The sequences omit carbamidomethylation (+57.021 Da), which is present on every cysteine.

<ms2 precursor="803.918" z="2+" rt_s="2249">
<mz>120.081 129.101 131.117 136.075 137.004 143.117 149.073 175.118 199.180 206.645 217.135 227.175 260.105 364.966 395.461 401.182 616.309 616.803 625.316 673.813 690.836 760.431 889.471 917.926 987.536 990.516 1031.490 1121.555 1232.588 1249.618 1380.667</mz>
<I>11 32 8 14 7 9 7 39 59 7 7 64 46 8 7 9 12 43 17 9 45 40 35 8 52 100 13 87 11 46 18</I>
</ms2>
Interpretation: LLMQMTESELQKR
Est. probability: 99%
Matched intensity: 76%
Backbone bonds with an ion: 7 of 12
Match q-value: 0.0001
Precursor neutral mass: 1605.821 Da
Order not shown by the fragments: S8-K12
Assigned peaks: 175.12 is y1; 199.18 is a2; 227.18 is b2; 260.11 is internal MQ; 616.31 is y10-H2O^2+; 616.80 is y10-NH3^2+; 625.32 is y10^2+; 690.84 is y11^2+; 760.43 is y6; 889.47 is y7; 990.52 is y8; 1121.56 is y9; 1232.59 is y10-NH3; 1249.62 is y10; 1380.67 is y11

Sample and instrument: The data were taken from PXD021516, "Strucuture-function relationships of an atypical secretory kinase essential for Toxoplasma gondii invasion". Sampled organism(s): Toxoplasma gondii GT1. Toxoplasma gondii tachyzoites with the rhoptry kinase RON13 knocked down were compared with parental parasites. RON4 was immunoprecipitated and analysed by mass spectrometry to study the RON complex. The study aims to show how RON13 affects phosphorylation and invasion. RON4 immunoprecipitate run into SDS-PAGE gel, in-gel trypsin digestion, nanoLC (Easy nLC 1000, C18) on Q Exactive Plus Orbitrap. Digestion enzyme: trypsin. The experiment used Q Exactive Plus as its mass spectrometer.